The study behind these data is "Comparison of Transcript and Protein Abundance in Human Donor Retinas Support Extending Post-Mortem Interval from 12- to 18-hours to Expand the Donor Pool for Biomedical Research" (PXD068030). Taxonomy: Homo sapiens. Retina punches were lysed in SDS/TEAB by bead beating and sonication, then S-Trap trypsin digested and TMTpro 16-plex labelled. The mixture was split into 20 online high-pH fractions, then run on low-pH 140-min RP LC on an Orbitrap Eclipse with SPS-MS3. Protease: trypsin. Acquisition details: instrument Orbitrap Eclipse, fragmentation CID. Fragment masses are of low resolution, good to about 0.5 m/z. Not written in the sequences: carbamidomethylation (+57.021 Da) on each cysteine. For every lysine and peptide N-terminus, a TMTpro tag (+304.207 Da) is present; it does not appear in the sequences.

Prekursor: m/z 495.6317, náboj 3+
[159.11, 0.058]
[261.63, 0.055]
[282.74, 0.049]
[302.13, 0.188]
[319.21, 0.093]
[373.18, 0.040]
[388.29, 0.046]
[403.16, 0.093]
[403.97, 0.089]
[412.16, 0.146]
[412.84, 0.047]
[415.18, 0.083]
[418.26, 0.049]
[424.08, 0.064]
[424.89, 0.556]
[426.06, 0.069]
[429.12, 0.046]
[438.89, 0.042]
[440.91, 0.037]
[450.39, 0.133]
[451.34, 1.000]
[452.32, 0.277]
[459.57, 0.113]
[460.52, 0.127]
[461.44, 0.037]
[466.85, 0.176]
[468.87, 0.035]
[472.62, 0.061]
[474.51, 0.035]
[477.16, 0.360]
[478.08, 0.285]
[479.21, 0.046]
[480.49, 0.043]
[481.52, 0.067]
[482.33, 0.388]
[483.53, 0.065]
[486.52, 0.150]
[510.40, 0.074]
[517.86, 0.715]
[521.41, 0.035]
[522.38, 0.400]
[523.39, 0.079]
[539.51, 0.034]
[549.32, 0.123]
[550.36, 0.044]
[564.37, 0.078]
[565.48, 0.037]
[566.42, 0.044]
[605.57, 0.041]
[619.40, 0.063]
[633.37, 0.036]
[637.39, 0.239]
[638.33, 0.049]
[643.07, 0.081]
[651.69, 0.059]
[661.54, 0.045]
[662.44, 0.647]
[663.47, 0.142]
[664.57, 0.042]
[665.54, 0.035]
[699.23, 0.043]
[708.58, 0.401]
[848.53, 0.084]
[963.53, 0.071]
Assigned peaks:
451.34 → y1 +K
522.38 → y2 +A
637.39 → y3 +D
319.21 → y3++
412.16 → y4++ +W
468.87 → y5++ +L
418.26 → b1 +L
549.32 → b2 +M
662.44 → b3 +L
848.53 → b4 +W
424.89 → b4++
963.53 → b5 +D
482.33 → b5++
517.86 → b6++ +A
619.40 → y3-H2O
521.41 → a2
159.11 → immonium W
452.32 → y1 M+1
523.39 → y2 M+1
550.36 → b2 M+1
638.33 → y3 M+1
663.47 → b3 M+1
Ranked matches:
- LMLWDAK | firm
Calculated monoisotopic mass: 1483.8718 Da
Precursor mass error: +1.0 ppm
Explained intensity: 59%
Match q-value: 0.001
Protein match: E3 ubiquitin-protein ligase UBR1 (UBR1, Q8IWV7)
Residues: 355-361